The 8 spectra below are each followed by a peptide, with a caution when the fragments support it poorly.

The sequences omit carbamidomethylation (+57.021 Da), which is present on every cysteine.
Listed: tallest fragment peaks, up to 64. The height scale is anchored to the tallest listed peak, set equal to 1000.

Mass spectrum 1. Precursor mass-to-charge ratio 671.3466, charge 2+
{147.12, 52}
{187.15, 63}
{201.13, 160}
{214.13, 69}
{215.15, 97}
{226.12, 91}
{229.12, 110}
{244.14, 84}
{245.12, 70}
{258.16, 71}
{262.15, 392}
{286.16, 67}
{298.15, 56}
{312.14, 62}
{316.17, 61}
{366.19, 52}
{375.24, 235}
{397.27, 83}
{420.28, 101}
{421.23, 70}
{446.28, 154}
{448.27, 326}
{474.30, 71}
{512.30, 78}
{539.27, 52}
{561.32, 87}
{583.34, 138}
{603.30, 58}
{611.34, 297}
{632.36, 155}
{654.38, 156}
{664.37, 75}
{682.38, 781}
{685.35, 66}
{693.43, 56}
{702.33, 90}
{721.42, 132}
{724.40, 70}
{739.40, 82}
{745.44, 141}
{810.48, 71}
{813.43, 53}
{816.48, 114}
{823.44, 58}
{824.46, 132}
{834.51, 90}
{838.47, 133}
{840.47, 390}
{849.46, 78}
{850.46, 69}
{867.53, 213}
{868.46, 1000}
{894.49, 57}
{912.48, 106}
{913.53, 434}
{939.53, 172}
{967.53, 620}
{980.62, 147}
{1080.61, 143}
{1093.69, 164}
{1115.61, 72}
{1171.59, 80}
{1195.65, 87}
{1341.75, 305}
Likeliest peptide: (+27.99)-GSFKYAWVLDK
How sure: likely
Measured neutral mass: 1340.679 Da
Fragment matches:
147.12,y1
262.15,y2
375.24,y3
474.30,y4
366.19,y6 2+
894.49,y7
448.27,b4
611.34,b5
682.38,b6
868.46,b7
967.53,b8
1080.61,b9
1195.65,b10
244.14,y2-H2O
664.37,b6-H2O
420.28,a4
583.34,a5
654.38,a6
840.47,a7
939.53,a8

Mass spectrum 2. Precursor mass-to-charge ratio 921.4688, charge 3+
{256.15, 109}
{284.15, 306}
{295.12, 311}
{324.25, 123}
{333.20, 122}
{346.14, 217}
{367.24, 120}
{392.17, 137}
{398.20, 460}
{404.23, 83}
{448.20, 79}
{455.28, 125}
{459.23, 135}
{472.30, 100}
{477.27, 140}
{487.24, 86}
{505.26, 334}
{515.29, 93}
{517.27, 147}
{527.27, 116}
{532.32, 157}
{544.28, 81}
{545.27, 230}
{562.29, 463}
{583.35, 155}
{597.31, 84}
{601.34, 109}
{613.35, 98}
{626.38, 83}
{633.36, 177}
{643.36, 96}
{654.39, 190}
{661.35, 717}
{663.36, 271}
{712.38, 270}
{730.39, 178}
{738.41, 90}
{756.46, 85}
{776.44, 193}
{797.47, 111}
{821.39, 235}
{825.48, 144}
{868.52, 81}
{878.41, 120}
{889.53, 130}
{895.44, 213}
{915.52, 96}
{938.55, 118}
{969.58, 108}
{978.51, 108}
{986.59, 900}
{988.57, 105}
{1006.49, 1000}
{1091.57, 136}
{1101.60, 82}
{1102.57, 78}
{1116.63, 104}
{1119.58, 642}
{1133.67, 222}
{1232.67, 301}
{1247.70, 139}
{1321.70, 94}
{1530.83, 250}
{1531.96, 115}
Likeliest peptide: (+27.99)-HEPIGVCGQIIPWNFPLLMQAWK
How sure: probable
Monoisotopic mass: 2761.3873 Da | Bond coverage: 19 of 22 | Measured neutral mass: 2761.385 Da | Residues the ladder does not order: H1-E2, P12-W13, W22-K23
Fragment matches:
333.20,y2
404.23,y3
532.32,y4
663.36,y5
776.44,y6
889.53,y7
986.59,y8
1133.67,y9
1247.70,y10
1530.83,y12
295.12,b2
392.17,b3
505.26,b4
562.29,b5
661.35,b6
821.39,b7
878.41,b8
1006.49,b9
1119.58,b10
1232.67,b11
515.29,y4-NH3
969.58,y8-NH3
487.24,b4-H2O
544.28,b5-H2O
643.36,b6-H2O
477.27,a4
633.36,a6
978.51,a9
1091.57,a10
915.52,parent-H2O 3+
1531.96,y12 M+1

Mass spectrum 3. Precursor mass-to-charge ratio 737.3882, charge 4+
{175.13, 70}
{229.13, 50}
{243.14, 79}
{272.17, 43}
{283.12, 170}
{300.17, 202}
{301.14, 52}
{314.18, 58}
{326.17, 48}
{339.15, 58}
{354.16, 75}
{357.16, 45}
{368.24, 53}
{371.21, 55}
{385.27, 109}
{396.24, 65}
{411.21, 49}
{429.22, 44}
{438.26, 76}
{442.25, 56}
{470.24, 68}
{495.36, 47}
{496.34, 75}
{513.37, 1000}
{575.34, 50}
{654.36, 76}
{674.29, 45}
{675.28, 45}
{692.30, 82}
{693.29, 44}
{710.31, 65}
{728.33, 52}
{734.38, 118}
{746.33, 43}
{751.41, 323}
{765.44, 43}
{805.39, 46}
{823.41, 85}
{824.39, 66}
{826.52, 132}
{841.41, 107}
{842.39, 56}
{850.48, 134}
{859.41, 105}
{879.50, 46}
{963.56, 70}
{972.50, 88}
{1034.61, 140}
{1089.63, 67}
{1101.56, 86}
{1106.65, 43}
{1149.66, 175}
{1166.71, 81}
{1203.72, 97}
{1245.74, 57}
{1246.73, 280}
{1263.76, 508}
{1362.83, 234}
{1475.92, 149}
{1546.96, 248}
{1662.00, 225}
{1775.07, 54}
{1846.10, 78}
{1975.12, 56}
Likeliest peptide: EGNAN(+0.98)GTTLLEALDAIVPPSRPTDKPLR
How sure: probable
Monoisotopic mass: 2945.5458 Da | Bond coverage: 15 of 27 | Measured neutral mass: 2945.524 Da | Residues the ladder does not order: E1-T8, P19-R21, P22-D24, P26-L27
Fragment matches:
175.13,y1
385.27,y3
513.37,y4
826.52,y7
1166.71,y10
1263.76,y11
1362.83,y12
1475.92,y13
1546.96,y14
1662.00,y15
1775.07,y16
1846.10,y17
1975.12,y18
746.33,b8
859.41,b9
972.50,b10
1101.56,b11
368.24,y3-NH3
495.36,y4-H2O
496.34,y4-NH3
1149.66,y10-NH3
1245.74,y11-H2O
1246.73,y11-NH3
283.12,b3-H2O
354.16,b4-H2O
470.24,b5-NH3
728.33,b8-H2O
841.41,b9-H2O
692.30,b14-H2O 2+ or b14-NH3 2+

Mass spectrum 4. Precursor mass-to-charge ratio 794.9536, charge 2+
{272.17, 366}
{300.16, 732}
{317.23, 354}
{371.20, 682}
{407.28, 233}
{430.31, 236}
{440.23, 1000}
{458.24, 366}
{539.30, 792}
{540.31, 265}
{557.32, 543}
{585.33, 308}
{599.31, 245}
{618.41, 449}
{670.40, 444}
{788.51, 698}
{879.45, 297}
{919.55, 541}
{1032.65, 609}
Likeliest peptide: (+27.99)-SALASVIMGLSTILGK
How sure: probable
Monoisotopic mass: 1587.8906 Da | Bond coverage: 9 of 15 | Measured neutral mass: 1587.893 Da | Residues the ladder does not order: S1-L3, G9-L10, S11-T12, L14-K16
Fragment matches:
317.23,y3
430.31,y4
618.41,y6
788.51,y8
919.55,y9
1032.65,y10
300.16,b3
371.20,b4
458.24,b5
557.32,b6
670.40,b7
440.23,b5-H2O
539.30,b6-H2O
272.17,a3
540.31,b6-H2O M+1

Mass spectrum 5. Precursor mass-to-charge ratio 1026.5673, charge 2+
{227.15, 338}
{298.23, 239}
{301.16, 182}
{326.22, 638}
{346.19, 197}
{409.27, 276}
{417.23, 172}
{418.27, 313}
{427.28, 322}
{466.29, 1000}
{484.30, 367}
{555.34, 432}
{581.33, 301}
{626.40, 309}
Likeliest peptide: (+27.99)-VVVTGAAGQIAYSLLYSIAK
How sure: possible
Measured neutral mass: 2051.120 Da
Fragment matches:
418.27,y4
581.33,y5
227.15,b2
326.22,b3
427.28,b4
484.30,b5
555.34,b6
626.40,b7
409.27,b4-H2O
466.29,b5-H2O
298.23,a3

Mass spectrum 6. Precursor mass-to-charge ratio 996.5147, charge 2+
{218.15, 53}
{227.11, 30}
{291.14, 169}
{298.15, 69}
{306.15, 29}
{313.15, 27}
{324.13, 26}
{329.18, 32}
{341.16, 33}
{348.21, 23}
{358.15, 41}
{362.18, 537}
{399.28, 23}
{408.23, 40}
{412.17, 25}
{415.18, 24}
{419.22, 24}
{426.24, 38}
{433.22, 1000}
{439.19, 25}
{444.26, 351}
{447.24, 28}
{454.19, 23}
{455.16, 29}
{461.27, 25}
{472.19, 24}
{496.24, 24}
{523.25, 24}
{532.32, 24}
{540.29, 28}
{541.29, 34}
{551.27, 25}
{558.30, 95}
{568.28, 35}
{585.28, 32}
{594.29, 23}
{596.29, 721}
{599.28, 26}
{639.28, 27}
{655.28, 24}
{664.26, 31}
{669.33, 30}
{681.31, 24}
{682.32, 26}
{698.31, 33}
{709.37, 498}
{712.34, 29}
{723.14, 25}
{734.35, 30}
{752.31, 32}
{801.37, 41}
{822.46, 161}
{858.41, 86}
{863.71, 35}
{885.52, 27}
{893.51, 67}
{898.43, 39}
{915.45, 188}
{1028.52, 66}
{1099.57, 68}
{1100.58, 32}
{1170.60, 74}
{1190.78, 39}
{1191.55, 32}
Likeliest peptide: (+27.99)-YVAAYLLAALGGNENPEAK
How sure: probable
Monoisotopic mass: 1991.0000 Da | Bond coverage: 14 of 18 | Measured neutral mass: 1991.015 Da | Residues the ladder does not order: Y1-V2, N13-E14, P16-E17, A18-K19
Fragment matches:
218.15,y2
444.26,y4
558.30,y5
801.37,y7
858.41,y8
915.45,y9
1028.52,y10
1099.57,y11
1170.60,y12
291.14,b2
362.18,b3
433.22,b4
596.29,b5
709.37,b6
822.46,b7
893.51,b8
329.18,y3-H2O
426.24,y4-H2O
540.29,y5-H2O
669.33,y6-H2O
898.43,y9-NH3
415.18,b4-H2O
568.28,a5
681.31,a6
1100.58,y11 M+1

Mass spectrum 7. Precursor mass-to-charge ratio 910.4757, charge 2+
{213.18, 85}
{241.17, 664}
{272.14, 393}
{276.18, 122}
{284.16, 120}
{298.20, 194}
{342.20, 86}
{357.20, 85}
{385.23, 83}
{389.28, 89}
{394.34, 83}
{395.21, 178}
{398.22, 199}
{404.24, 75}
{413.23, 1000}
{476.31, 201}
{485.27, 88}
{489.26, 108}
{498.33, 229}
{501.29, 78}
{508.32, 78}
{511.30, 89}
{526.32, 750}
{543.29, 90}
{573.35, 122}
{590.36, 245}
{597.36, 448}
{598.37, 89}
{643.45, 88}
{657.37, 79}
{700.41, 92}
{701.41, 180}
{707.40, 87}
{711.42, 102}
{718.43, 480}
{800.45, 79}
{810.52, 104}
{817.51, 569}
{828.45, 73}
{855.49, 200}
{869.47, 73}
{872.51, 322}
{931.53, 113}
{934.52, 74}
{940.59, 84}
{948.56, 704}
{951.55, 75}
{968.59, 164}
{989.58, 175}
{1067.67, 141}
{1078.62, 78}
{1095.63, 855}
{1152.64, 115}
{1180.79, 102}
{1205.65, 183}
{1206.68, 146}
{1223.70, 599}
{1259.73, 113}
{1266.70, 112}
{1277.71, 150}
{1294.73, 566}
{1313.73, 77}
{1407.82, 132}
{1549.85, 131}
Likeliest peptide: (+27.99)-IVGDLAQFMVQNSLTR
How sure: likely
Measured neutral mass: 1818.937 Da
Fragment matches:
276.18,y2
389.28,y3
476.31,y4
590.36,y5
718.43,y6
817.51,y7
948.56,y8
1095.63,y9
1223.70,y10
1294.73,y11
1407.82,y12
241.17,b2
298.20,b3
413.23,b4
526.32,b5
597.36,b6
872.51,b8
573.35,y5-NH3
700.41,y6-H2O
701.41,y6-NH3
800.45,y7-NH3
931.53,y8-NH3
1078.62,y9-NH3
1205.65,y10-H2O
1277.71,y11-NH3
395.21,b4-H2O
508.32,b5-H2O
707.40,b7-H2O
855.49,b8-NH3
213.18,a2
385.23,a4
498.33,a5
598.37,b6 M+1

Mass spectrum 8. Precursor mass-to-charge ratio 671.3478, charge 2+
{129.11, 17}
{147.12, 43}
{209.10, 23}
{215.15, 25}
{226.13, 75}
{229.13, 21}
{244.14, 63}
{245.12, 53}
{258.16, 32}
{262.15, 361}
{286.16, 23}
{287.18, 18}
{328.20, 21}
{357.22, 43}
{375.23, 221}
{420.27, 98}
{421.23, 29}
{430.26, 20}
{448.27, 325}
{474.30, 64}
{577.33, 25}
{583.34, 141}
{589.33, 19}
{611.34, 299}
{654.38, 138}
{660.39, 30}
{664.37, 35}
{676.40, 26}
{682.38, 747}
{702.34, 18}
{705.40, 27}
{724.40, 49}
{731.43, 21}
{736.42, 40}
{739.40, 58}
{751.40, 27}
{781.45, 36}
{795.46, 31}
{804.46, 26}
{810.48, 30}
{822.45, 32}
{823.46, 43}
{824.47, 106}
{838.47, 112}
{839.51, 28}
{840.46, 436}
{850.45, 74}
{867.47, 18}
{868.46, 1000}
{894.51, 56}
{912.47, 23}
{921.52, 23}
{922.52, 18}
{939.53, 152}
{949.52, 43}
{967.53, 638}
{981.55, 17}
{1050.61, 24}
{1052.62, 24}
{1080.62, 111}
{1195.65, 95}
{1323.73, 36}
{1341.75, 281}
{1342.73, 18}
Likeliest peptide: (+27.99)-GSFKYAWVLDK
How sure: probable
Monoisotopic mass: 1340.6765 Da | Bond coverage: 7 of 10 | Measured neutral mass: 1340.681 Da | Residues the ladder does not order: G1-K4
Fragment matches:
147.12,y1
262.15,y2
375.23,y3
474.30,y4
660.39,y5
731.43,y6
894.51,y7
448.27,b4
611.34,b5
682.38,b6
868.46,b7
967.53,b8
1080.62,b9
1195.65,b10
129.11,y1-H2O
244.14,y2-H2O
430.26,b4-H2O
664.37,b6-H2O
850.45,b7-H2O
949.52,b8-H2O
420.27,a4
583.34,a5
654.38,a6
840.46,a7
939.53,a8
1052.62,a9

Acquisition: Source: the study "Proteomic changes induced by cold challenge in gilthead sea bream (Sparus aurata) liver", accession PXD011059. The sample was prepared from Sparus aurata. Enzyme used for proteolysis: trypsin. These spectra were measured on Q-Tof Ultima. Expect fragment mass errors of up to 0.5 m/z.